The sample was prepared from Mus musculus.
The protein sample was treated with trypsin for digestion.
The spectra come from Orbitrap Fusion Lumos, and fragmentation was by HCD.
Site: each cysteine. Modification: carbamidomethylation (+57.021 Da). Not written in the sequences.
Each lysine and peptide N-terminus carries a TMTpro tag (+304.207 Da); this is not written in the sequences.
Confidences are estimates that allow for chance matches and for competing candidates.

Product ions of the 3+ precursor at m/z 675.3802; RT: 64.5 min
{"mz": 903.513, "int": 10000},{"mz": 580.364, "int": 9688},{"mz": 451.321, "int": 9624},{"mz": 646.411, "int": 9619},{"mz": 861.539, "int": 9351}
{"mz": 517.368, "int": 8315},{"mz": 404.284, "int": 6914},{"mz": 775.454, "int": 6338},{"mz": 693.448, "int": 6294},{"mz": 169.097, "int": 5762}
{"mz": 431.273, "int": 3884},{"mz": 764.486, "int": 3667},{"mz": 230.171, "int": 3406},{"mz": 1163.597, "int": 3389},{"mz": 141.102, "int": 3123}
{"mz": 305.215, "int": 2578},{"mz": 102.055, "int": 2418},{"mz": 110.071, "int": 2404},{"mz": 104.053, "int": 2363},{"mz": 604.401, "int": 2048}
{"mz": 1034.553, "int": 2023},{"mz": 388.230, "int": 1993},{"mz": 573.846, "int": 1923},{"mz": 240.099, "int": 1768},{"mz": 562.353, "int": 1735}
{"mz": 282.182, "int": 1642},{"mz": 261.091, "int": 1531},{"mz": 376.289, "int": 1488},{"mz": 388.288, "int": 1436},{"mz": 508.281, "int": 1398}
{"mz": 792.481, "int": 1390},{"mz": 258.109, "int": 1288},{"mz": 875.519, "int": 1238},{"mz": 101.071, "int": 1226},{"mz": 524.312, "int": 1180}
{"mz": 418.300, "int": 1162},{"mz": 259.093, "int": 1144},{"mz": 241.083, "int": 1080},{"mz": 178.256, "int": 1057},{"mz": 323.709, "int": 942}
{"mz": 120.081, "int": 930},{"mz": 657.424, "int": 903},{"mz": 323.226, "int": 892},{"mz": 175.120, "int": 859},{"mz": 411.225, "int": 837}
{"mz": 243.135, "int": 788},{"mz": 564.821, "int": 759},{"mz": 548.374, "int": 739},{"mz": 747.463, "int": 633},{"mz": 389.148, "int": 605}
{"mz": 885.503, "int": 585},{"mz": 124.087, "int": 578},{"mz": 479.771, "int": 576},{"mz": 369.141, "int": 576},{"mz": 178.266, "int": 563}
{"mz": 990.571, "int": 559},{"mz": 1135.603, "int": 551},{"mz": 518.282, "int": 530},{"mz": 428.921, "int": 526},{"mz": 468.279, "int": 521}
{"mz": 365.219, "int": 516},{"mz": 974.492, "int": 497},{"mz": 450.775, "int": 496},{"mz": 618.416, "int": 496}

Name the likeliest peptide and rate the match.
VIEEQMEPALEK (confidence 0.99)

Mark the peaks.
101.071 Q immonium, 102.055 E immonium, 104.053 M immonium, 141.102 PA-CO internal, 169.097 PA internal, 240.099 EQ-H2O internal, 241.083 EE-H2O internal, 243.135 IE internal, 258.109 EQ internal, 259.093 EE internal, 261.091 ME internal, 282.182 PAL internal, 305.215 tag ion, 376.289 a1, 389.148 EQM internal, 404.284 b1, 411.225 EPAL internal, 431.273 y5++, 451.321 y1, 517.368 b2, 562.353 y2-H2O, 580.364 y2, 618.416 a3, 646.411 b3, 693.448 y3, 747.463 y4-NH3, 764.486 y4, 775.454 b4, 861.539 y5, 875.519 a5, 885.503 b5-H2O, 903.513 b5, 1034.553 b6, 1135.603 a7, 1163.597 b7

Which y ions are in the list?
y1, y2, y3, y4 and y5.

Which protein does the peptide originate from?
Leucine-rich PPR motif-containing protein, mitochondrial (Lrpprc, Q6PB66), residues 1223 to 1234.

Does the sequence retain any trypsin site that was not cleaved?
No missed sites.